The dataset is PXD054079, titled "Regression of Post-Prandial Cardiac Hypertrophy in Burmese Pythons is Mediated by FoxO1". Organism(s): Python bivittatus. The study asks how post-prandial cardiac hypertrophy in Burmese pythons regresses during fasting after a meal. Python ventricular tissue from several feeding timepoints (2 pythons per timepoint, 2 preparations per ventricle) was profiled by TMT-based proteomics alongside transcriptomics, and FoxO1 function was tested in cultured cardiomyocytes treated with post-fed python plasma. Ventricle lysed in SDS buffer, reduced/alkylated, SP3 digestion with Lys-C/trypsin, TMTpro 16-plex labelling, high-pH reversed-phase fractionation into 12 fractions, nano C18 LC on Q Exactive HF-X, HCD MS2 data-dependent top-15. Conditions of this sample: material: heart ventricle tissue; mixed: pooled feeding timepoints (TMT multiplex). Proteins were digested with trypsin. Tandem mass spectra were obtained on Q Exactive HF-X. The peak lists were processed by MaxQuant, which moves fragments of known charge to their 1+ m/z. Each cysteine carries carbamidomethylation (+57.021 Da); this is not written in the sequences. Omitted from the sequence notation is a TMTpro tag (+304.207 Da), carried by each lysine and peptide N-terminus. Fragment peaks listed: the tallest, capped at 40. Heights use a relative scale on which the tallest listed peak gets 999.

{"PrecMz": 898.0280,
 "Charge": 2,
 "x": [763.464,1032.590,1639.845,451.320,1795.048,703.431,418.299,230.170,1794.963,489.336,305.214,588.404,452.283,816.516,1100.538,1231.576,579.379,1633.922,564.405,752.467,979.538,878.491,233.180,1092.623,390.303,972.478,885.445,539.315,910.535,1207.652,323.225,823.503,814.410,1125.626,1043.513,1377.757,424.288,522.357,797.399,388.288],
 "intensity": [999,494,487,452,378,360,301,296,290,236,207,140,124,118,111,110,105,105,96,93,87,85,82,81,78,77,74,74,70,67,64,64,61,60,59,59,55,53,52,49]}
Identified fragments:
mz,ion
451.320,y1
522.357,y2
579.379,y3
763.464,y5
878.491,y6
979.538,y7
1092.623,y8
1207.652,y9
1377.757,y11
418.299,b1
489.336,b2
588.404,b3
703.431,b4
816.516,b5
1032.590,b7
390.303,a1
1795.048,p
305.214,whole tag
Peptide matches:
* LAVDITDPSGAK (99%)
Modifications: only the fixed ones | Theoretical neutral mass: 1794.0384 Da | Share of listed intensity explained: 63% | Bonds covered: 10 of 11 | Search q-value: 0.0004 | Taxon: Python bivittatus | Precursor neutral mass: 1794.041 Da